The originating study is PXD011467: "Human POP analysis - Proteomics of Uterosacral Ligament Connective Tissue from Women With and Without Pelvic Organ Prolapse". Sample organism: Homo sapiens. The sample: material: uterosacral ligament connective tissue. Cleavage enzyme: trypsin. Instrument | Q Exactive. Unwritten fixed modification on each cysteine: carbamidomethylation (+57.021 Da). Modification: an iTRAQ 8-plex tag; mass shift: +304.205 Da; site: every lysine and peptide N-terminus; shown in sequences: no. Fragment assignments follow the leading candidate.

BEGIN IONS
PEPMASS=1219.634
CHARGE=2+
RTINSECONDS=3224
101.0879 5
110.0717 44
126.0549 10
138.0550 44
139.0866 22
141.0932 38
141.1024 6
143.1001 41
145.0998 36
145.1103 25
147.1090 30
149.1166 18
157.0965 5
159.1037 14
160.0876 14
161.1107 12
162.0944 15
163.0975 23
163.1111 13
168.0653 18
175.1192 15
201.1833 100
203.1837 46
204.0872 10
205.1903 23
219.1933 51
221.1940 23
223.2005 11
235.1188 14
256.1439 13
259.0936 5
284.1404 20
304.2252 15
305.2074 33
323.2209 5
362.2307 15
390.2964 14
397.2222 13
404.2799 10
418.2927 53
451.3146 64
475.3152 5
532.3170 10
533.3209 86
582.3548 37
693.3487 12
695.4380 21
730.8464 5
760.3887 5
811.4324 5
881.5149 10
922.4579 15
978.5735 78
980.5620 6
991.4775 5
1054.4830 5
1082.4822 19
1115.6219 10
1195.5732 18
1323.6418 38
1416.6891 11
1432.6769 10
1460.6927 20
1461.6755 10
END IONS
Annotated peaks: 110.07 imm. H | 390.30 a1 | 397.22 PWL internal | 418.29 b1 | 451.31 y1 | 533.32 b2 | 582.35 y2 | 693.35 b3 | 695.44 y3 | 730.85 b9^2 | 881.51 y4 | 922.46 b5 | 978.57 y5 | 1054.48 a6 | 1082.48 b6 | 1115.62 y6 | 1195.57 b7 | 1460.69 b9
Interpretation: LDCTQCLQHPWLMK [0.99]
PTMs: only the fixed ones
Calculated mass: 2437.2530 Da
Share of listed intensity explained: 37%
From protein: Myosin light chain kinase, smooth muscle (MYLK, Q15746)
Location: 1708-1721
Taxon: Homo sapiens
Measured neutral mass: 2437.253 Da
Residues whose order the peaks leave open: T4-Q5